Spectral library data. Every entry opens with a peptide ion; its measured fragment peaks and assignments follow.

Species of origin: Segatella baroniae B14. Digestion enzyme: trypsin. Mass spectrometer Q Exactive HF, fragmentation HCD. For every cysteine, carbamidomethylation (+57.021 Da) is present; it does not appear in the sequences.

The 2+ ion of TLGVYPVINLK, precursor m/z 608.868
84.045 2
84.081 1 imm K-NH3
86.097 10 imm L/I
101.071 7
120.081 1
129.102 6 y1-H2O
136.076 10 imm Y
142.123 3
143.118 3
147.113 3 y1
169.133 3
175.119 2
187.144 100 a2
197.128 6 b2-H2O
215.139 37 b2
225.123 1
228.134 2 int(IN)
243.134 2
254.150 2 b3-H2O
260.197 2 y2
270.109 1
270.181 2 int(LGV)
272.160 25 b3
310.212 3 int(PVI)
320.160 1 int(GVY)
342.226 4 y6++
343.233 8 a4
344.181 9
345.224 2
352.688 2
353.218 1 b4-H2O
357.212 2 y3-NH3
360.192 2 int(VYP)
371.229 3 b4
374.240 9 y3
381.201 2
417.220 1
423.757 2 y7++
424.255 6 int(PVIN)
473.277 1 int(YPVI)
487.324 9 y4
489.274 1
492.292 10
509.343 2
516.281 2 b5-H2O
537.339 4 int(PVINL)
586.392 2 y5
587.317 2
629.366 1
666.420 2 y6-NH3
672.410 1
683.445 27 y6
700.402 2
704.372 7
744.364 1
761.393 22
828.498 1
846.508 18 y7
856.499 1
874.477 12
945.574 2 y8
985.510 3
1002.598 18 y9
1003.525 19
How sure: very strong, 99%

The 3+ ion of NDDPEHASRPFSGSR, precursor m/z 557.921
143.045 1
167.045 2
175.119 3 y1
184.072 4
185.056 3
195.040 1
199.108 3 int(PE-CO)
202.082 5 a2
213.051 5 b2-NH3
227.101 2 int(PE)
230.077 12 b2
286.067 2
310.067 2
311.050 2
325.667 1 y6++
327.093 1 b3-H2O
328.077 4 b3-NH3
345.104 5 b3
364.161 2 int(PEH)
367.856 11
403.718 1 y7++
404.867 3
406.204 2 y4
414.198 1
431.215 3
437.219 3
443.222 26 y12+++
447.233 7 y8++
467.141 1
469.884 1
481.564 7 y13+++
482.752 21 y9++
508.228 3
513.902 1
519.906 3 y14+++
523.234 6
532.569 2
538.242 2
542.277 1 y10-H2O++
542.769 5 y10-NH3++
546.242 2
546.572 5
551.281 40 y10++
551.915 2 precursor-H2O+++
552.242 10 precursor-NH3+++
606.797 4 y11-H2O++
615.803 15 y11++
620.795 4
634.313 1
646.318 2
646.815 2
649.326 1
650.326 12 y6
655.324 4 y12-H2O++
655.819 9 y12-NH3++
664.329 100 y12++
678.329 2 int(PEHASR)
713.332 2 y13-NH3++
721.843 12 y13++
770.844 1 y14-NH3++
779.358 7 y14++
784.349 11
876.434 2 y8-NH3
947.470 3 y9-NH3
How sure: very strong, 99%

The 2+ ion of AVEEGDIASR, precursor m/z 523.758
73.085 1
84.045 6 imm E-H2O
84.081 4
86.097 9 imm L/I
97.375 1
100.076 1
101.071 3
102.055 7 imm E
120.081 14
129.102 6
130.087 2
136.076 11
143.118 100 a2
147.113 3
158.092 2 y1-NH3
171.113 44 b2
175.119 8 y1
195.076 3
201.089 1
201.123 5 int(VE-CO)
213.087 4
223.639 1
226.118 1
229.118 5 int(VE)
231.097 5 int(EE-CO)
241.082 10 int(EE-H2O)
244.129 1
245.126 2 y2-NH3
259.092 6 int(EE)
262.151 11 y2
275.208 3
283.144 6
284.147 6
286.141 1 int(GDI)
298.103 2
300.155 6 b3
316.161 2 y3-NH3
333.188 24 y3
367.124 2
385.135 1
395.121 1
413.130 8
446.272 26 y4
480.207 1
494.286 1
498.220 2
526.212 1
561.299 5 y5
600.309 1 y6-H2O
605.370 1
606.372 2
618.321 31 y6
716.411 1
717.410 2
729.354 3 y7-H2O
734.431 1
747.363 24 y7
840.387 1
858.395 7 y8-H2O
876.406 38 y8
How sure: very strong, 99%

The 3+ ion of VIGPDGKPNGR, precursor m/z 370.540
81.593 1
84.045 1
84.081 4 imm K-NH3
86.097 21 imm L/I
88.765 1
91.058 33
91.064 2
105.073 1
111.045 2
127.087 6
129.055 3
129.102 7
136.628 1
147.064 3
147.113 1
149.045 1
155.081 3
167.056 3
168.056 1
175.118 2 y1
185.165 15 a2
186.124 2
213.161 2 b2
252.097 1
267.000 2
268.978 8
270.109 4 int(GPD)
274.390 1
280.815 2 y8+++
283.140 1
285.010 65
299.061 4
301.209 2
303.020 12
314.679 2 y6++
327.130 2 int(GPDG)
328.080 2
339.040 1
355.070 100
372.193 2 y7++
373.081 8
380.197 1
420.722 6 y8++
443.236 22 y4
449.230 13 y9++
455.224 2
498.057 1
505.767 2 y10++
527.505 1
571.334 1 y5
628.355 6 y6
743.378 6 y7
852.251 1
857.063 1
How sure: very strong, 99%